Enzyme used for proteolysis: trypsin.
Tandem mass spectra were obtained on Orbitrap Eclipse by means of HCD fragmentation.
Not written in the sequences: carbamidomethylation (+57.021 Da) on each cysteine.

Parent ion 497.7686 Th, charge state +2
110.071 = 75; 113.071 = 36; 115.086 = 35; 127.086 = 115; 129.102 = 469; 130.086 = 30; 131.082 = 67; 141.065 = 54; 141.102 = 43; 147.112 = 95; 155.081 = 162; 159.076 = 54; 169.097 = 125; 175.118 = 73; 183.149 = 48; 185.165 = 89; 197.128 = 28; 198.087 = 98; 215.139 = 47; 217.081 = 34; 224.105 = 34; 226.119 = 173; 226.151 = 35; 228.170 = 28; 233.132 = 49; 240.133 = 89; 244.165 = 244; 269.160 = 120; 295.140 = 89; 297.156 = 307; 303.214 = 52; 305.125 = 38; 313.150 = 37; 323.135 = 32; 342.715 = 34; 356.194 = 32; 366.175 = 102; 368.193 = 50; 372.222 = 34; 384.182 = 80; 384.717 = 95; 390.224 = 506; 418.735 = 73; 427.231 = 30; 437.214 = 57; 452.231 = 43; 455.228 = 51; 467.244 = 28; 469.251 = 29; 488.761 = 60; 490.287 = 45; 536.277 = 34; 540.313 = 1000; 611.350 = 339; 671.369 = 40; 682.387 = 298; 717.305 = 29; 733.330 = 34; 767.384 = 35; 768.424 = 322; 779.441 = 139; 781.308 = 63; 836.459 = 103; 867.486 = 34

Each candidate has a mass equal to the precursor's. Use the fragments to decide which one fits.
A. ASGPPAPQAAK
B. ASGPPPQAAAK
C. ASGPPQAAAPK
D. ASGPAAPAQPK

The answer is ASGPAAPAQPK, option D. Matching the b and y ions to the spectrum gives 8 for A, 8 for B, 9 for C and 13 for D.

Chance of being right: 99%
Fragment annotation:
147.112 → y1+
244.165 → y2+
372.222 → y3+
540.313 → y5+
611.350 → y6+
682.387 → y7+
779.441 → y8+
390.224 → y8++
836.459 → y9+
418.735 → y9++
159.076 → b2+
313.150 → b4+
455.228 → b6+
129.102 → y1-H2O+
130.086 → y1-NH3+
141.065 → b2-H2O+
198.087 → b3-H2O+
295.140 → b4-H2O+
366.175 → b5-H2O+
437.214 → b6-H2O+
131.082 → a2+
427.231 → a6+
488.761 → p-H2O++
127.086 → GP-CO internal
141.102 → PA-CO internal
155.081 → GP internal
169.097 → PA internal
226.119 → QP internal
240.133 → PAA internal
297.156 → PAQ internal
368.193 → APAQ internal